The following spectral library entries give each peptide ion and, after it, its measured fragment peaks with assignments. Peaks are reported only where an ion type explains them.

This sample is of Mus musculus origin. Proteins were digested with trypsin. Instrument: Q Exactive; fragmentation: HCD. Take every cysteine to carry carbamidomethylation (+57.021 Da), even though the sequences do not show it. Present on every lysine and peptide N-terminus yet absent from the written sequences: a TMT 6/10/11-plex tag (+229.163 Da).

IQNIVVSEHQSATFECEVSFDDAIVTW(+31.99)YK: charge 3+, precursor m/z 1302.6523
102.056 [54] <immonium E>
110.072 [686] <immonium H>
120.081 [149] <immonium F>
136.076 [30] <immonium Y>
159.077 [31] <SA internal>
230.171 [999] <whole tag>
249.098 [115] <EH-H2O internal>
266.125 [158] <HQ internal>
267.109 [59] <EH internal>
272.070 [70] <EC-H2O internal>
290.081 [83] <EC internal>
315.260 [166] <a(1)>
343.255 [261] <b(1)>
354.142 [63] <SEH internal>
376.276 [457] <y(1)>
389.150 [24] <CEV internal>
399.258 [122] <IVVS internal>
443.321 [24] <a(2)>
471.314 [265] <b(2)>
482.200 [51] <SEHQ internal>
539.340 [236] <y(2)>
557.361 [65] <a(3)>
585.356 [449] <b(3)>
625.360 [180] <b(9)++>
670.445 [177] <a(4)>
680.382 [53] <b(10)-H2O++>
689.389 [389] <b(10)++>
698.441 [649] <b(4)>
723.901 [188] <b(11)-H2O++>
732.902 [218] <b(11)++>
740.382 [230] <y(3)-NH3>
757.409 [131] <y(3)>
759.419 [115] <b(12)-H2O++>
759.919 [133] <b(12)-H2O++ iso1>
768.424 [92] <b(12)++>
797.509 [591] <b(5)>
809.943 [227] <b(13)-H2O++>
858.456 [419] <y(4)>
883.478 [63] <b(14)-H2O++>
896.578 [521] <b(6)>
939.507 [25] <y(5)-H2O>
956.997 [61] <b(15)++>
957.524 [368] <y(5)>
965.599 [82] <b(7)-H2O>
983.612 [228] <b(7)>
1070.612 [113] <y(6)>
1084.663 [49] <a(8)>
1094.644 [146] <b(8)-H2O>
1112.653 [326] <b(8)>
1141.642 [118] <y(7)>
1249.711 [93] <b(9)>
1256.674 [57] <y(8)>
1371.695 [72] <y(9)>
1605.796 [74] <y(11)>
Reliability: 0.90

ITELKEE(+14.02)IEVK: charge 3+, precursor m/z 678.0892
102.056 [12] <immonium E>
230.170 [999] <whole tag>
315.259 [147] <a(1)>
343.255 [162] <b(1)>
376.276 [383] <y(1)>
444.301 [68] <b(2)>
475.345 [171] <y(2)>
522.347 [36] <b(5)++>
522.849 [36] <b(5)++ iso1>
545.351 [26] <a(3)>
573.341 [100] <b(3)>
586.375 [42] <y(3)-H2O>
586.868 [146] <b(6)++>
604.388 [113] <y(3)>
658.395 [131] <b(7)++>
673.919 [33] <y(7)++>
686.428 [40] <b(4)>
701.440 [38] <TELK internal>
714.941 [56] <b(8)++>
717.472 [61] <y(4)>
730.460 [48] <y(8)++>
779.462 [81] <b(9)++>
779.962 [121] <b(9)++ iso1>
794.984 [12] <y(9)++>
795.481 [13] <y(9)++ iso1>
828.995 [27] <b(10)++>
829.498 [30] <b(10)++ iso1>
845.507 [66] <y(10)++>
846.007 [91] <y(10)++ iso1>
860.529 [59] <y(5)>
989.573 [41] <y(6)>
Reliability: 0.90

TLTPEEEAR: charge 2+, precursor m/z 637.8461
102.056 [160] <immonium E>
112.087 [115] <immonium R-NH3>
158.093 [259] <y(1)-NH3>
175.119 [611] <y(1)>
229.130 [84] <y(2)-NH3>
230.171 [999] <whole tag>
246.156 [731] <y(2)>
303.224 [107] <a(1)>
331.218 [375] <b(1)>
356.145 [101] <PEE internal>
375.198 [150] <y(3)>
416.308 [33] <a(2)>
444.302 [224] <b(2)>
485.190 [50] <PEEE internal>
504.243 [95] <y(4)>
517.354 [39] <a(3)>
527.341 [30] <b(3)-H2O>
545.351 [452] <b(3)>
713.309 [35] <y(6)-NH3>
730.335 [123] <y(6)>
771.441 [128] <b(5)>
831.380 [71] <y(7)>
900.486 [134] <b(6)>
944.463 [86] <y(8)>
1011.515 [28] <b(7)-H2O>
1029.528 [100] <b(7)>
Reliability: 0.99